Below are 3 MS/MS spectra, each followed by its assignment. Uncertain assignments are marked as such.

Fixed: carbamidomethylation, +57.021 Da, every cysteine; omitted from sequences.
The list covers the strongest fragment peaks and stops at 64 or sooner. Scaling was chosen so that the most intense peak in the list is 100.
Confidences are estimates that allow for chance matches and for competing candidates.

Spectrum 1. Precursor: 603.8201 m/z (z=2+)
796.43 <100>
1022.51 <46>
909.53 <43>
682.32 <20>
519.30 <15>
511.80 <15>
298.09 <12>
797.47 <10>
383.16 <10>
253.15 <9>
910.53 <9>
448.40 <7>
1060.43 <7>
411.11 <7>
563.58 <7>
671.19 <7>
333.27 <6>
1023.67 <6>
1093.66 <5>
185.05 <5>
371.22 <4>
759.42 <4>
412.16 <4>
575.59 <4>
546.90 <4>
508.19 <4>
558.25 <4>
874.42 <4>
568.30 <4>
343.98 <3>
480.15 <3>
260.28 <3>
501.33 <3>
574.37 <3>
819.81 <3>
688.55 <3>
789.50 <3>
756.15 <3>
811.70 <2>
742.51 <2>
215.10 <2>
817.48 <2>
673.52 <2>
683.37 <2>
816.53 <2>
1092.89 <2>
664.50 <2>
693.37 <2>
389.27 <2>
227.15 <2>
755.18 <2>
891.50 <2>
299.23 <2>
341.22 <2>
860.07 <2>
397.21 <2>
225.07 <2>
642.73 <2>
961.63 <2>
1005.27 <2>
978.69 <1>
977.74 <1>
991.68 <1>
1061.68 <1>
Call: unknown
Observed mass: 1205.626 Da

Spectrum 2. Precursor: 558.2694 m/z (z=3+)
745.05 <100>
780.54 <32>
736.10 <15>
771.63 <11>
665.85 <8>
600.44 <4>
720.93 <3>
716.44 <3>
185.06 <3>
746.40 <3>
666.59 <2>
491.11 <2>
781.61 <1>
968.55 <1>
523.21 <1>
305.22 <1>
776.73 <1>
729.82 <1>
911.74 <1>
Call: IAGTMYMDEIKDASK (confidence 0.90)
PTMs: none | Share of listed intensity explained: 91% | Species: Bacillus subtilis | Observed mass: 1671.786 Da
What each peak is: 185.06 = b2+, 305.22 = y3+, 600.44 = y10++, 665.85 = y11++, 716.44 = y12++, 736.10 = y13-H2O++, 745.05 = y13++, 771.63 = y14-H2O++, 780.54 = y14++

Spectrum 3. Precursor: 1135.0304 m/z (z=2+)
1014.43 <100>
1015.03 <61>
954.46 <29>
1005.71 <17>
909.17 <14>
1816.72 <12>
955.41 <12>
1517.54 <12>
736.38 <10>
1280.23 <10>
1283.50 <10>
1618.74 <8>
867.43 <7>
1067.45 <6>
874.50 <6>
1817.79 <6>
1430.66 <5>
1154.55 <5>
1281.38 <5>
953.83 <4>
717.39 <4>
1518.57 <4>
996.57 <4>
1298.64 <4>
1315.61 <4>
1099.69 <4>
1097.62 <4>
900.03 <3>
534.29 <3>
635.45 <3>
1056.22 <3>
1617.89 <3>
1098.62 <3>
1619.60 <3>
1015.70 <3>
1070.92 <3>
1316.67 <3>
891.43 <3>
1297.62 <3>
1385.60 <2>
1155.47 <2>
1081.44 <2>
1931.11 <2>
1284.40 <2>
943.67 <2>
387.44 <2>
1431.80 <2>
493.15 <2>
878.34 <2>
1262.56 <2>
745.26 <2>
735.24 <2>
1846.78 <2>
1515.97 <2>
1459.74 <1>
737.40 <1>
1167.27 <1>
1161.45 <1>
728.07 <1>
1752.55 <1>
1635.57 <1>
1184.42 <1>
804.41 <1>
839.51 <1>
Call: QIPNPTTSFESISMTTEEEK (confidence 0.99)
PTMs: none | Share of listed intensity explained: 68% | Species: Bacillus subtilis | Observed mass: 2268.046 Da
What each peak is: 534.29 = y4+, 635.45 = y5+, 736.38 = y6+, 737.40 = y6+ M+1, 867.43 = y7+, 900.03 = y16-H2O++, 909.17 = y16++, 954.46 = y8+, 955.41 = y8+ M+1, 1005.71 = y18-H2O++, 1014.43 = y18++, 1067.45 = y9+, 1097.62 = b10-H2O+, 1154.55 = y10+, 1155.47 = y10+ M+1, 1283.50 = y11+, 1284.40 = y11+ M+1, 1297.62 = b12-H2O+, 1298.64 = b12-NH3+, 1315.61 = b12+, 1316.67 = b12+ M+1, 1385.60 = b13-NH3+, 1430.66 = y12+, 1431.80 = y12+ M+1, 1517.54 = y13+, 1518.57 = y13+ M+1, 1617.89 = b15-NH3+, 1618.74 = y14+, 1619.60 = y14+ M+1, 1816.72 = y16+, 1817.79 = y16+ M+1

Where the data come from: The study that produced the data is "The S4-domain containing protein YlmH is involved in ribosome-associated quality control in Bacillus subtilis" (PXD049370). Sampled organism(s): Bacillus subtilis subsp. subtilis str. 168. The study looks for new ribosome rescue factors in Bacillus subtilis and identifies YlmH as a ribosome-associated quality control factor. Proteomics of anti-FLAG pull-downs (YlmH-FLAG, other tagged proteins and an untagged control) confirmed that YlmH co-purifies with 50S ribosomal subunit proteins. The proteins underwent trypsin digestion. Instrument = Q Exactive Plus. The fragment scans are low resolution (about ±0.5 m/z).